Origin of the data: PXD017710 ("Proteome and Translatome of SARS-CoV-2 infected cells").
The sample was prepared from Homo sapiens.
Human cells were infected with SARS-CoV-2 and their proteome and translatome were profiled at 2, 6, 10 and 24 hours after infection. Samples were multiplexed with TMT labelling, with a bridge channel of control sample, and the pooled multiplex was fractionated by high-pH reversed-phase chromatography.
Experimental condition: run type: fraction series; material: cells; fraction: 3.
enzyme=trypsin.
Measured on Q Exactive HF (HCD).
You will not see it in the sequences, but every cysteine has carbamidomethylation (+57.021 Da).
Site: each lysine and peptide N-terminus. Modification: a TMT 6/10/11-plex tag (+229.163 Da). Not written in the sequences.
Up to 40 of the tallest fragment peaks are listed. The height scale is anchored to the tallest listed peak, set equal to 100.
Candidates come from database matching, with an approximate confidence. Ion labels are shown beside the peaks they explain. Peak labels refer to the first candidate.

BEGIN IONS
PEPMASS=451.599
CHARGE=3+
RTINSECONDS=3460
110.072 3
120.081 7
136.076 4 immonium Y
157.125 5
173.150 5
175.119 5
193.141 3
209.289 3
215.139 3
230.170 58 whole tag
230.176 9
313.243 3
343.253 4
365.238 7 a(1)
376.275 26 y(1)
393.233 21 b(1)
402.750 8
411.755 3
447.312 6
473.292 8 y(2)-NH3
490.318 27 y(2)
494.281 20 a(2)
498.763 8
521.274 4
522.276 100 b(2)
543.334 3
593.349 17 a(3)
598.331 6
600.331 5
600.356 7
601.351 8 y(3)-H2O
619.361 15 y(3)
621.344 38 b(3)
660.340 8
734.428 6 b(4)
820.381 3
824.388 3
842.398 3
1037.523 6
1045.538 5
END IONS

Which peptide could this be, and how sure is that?
YEVLENK (99%)

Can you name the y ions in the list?
y1, y2 and y3.

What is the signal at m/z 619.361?
Peak m/z 619.361 -> y(3): the last 3 residues (ENK), charge 1+.

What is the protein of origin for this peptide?
Structural maintenance of chromosomes protein 2 (SMC2, O95347), residues 773 to 779.